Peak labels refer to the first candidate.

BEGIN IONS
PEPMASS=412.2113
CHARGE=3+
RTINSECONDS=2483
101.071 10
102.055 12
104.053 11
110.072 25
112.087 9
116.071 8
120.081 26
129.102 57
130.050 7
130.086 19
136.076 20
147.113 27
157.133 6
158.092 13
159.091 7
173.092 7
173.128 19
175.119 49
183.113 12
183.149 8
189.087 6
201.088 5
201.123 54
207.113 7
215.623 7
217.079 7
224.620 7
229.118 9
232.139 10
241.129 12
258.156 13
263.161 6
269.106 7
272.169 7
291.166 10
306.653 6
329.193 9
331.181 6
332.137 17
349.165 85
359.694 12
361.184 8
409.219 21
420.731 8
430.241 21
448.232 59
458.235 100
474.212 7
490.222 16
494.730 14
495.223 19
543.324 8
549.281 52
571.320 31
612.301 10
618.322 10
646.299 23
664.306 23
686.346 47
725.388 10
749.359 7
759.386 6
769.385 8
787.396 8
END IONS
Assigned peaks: 175.12 is y1 +R, 349.17 is y2 +C(pam), 448.23 is y3 +V, 224.62 is y3^2, 549.28 is y4 +T, 664.31 is y5 +D, 258.16 is b2 +TR, 329.19 is b3 +A, 458.24 is b4 +E, 571.32 is b5 +L, 686.35 is b6 +D, 787.40 is b7 +T, 158.09 is y1-NH3, 332.14 is y2-NH3, 646.30 is y5-H2O, 759.39 is y6-H2O, 241.13 is b2-NH3, 769.39 is b7-H2O, 430.24 is a4, 543.32 is a5, 173.09 is internal AE-CO, 173.13 is internal TV-CO, 183.11 is internal TV-H2O, 201.09 is internal AE, 201.12 is internal TV, 229.12 is internal LD, 102.06 is Imm-E, 112.09 is Imm-R-NH3
Ranking:
* TRAELDTVC(pam)R: good
Mods: propionamide on C9 | Formula: C49H87N17O18S | Monoisotopic mass: 1233.6136 Da | Precursor error: -1.2 ppm | Share of listed intensity explained: 62% | Bonds covered: 8 of 9 | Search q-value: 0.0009 | Order taken from the database: T1-R2

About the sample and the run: Sample species: Mus musculus. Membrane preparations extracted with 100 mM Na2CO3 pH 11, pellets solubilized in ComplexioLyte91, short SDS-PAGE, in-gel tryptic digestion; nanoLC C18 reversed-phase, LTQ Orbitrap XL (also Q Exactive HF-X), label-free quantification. The sample: genotype: wild type; material: intestine; extract: integral membrane fraction (carbonate-extracted); time: adult. Peptides were generated by digestion with trypsin.